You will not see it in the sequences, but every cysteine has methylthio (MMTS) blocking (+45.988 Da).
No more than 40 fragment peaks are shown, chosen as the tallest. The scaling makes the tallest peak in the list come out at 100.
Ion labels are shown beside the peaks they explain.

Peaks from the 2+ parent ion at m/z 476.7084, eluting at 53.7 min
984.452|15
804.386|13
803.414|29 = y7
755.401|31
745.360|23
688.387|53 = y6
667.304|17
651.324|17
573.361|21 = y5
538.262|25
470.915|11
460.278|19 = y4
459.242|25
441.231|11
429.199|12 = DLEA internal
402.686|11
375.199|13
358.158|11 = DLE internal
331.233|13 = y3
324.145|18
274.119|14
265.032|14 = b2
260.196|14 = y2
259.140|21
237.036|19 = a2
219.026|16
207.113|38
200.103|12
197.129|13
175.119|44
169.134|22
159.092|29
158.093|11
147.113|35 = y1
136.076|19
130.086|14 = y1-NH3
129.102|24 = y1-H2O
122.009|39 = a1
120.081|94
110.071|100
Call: CDDLEALK
Estimated confidence: near certain
Formula: C38H65N9O15S2
Calculated mass: 951.4042 Da
Bond coverage: 7 of 7
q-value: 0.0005

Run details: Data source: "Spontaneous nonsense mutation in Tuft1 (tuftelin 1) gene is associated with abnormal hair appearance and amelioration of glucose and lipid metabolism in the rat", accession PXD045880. The sample derives from Rattus norvegicus. Conditions of this sample: strain: BXH6 recombinant inbred; material: liver; genotype: Tuft1 nonsense mutant. The digestion used trypsin. Spectra were acquired by HCD fragmentation; the instrument was Orbitrap Exploris 480.